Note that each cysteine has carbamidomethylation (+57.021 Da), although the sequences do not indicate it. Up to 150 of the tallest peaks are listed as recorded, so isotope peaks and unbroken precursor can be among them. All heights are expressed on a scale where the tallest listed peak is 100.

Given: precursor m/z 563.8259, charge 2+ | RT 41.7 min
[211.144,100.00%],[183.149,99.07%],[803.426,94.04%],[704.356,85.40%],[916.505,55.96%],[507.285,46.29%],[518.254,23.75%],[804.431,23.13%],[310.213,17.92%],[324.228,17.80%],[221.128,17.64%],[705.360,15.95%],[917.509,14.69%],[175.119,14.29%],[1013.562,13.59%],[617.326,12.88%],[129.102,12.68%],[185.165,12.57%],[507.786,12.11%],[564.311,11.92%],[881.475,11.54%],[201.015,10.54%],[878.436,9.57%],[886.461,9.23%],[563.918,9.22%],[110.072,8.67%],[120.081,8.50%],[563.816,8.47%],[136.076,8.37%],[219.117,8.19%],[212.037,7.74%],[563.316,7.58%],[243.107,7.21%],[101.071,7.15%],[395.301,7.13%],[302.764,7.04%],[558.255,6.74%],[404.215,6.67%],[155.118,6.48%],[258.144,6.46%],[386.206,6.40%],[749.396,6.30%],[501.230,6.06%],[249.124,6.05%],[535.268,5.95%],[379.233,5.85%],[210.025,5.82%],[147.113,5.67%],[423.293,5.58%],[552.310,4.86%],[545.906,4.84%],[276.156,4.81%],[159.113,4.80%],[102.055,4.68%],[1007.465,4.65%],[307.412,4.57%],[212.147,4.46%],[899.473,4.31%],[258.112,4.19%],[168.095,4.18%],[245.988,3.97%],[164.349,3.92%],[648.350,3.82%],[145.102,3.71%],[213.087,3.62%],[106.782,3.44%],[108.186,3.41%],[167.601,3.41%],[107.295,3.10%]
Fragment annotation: 147.113 = y(1) +K; 276.156 = y(2) +E; 404.215 = y(3) +Q; 518.254 = y(4) +N; 617.326 = y(5) +V; 704.356 = y(6) +S; 803.426 = y(7) +V; 916.505 = y(8) +L; 1013.562 = y(9) +P; 507.285 = y(9)^2; 211.144 = b(2) +LP; 324.228 = b(3) +L; 423.293 = b(4) +V; 129.102 = y(1)-18; 258.144 = y(2)-18; 386.206 = y(3)-18; 501.230 = y(4)-17; 899.473 = y(8)-17; 183.149 = a(2); 395.301 = a(4); 243.107 = int(NQ); 310.213 = int(PLV); 101.071 = imm. Q; 102.055 = imm. E; 212.147 = b(2) M+1; 507.786 = y(9)^2 M+1; 705.360 = y(6) M+1; 804.431 = y(7) M+1; 917.509 = y(8) M+1
Possible identities: {"LPLVSVNQEK": "very strong"}
Modifications: none | Calculated monoisotopic mass: 1125.6394 Da | Share of listed intensity explained: 72% | Bond coverage: 9 of 9 | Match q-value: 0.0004
Another precursor seems to contribute: TFETLCTVR/2 at m/z 563.78, with 175.119 = y(1); 249.124 = b(2); 535.268 = y(4); 648.350 = y(5); 749.396 = y(6); 878.436 = y(7)

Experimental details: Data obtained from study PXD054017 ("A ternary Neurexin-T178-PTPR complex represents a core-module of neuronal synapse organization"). Organisms in this study: Mus musculus and Rattus norvegicus. Cleaved with trypsin.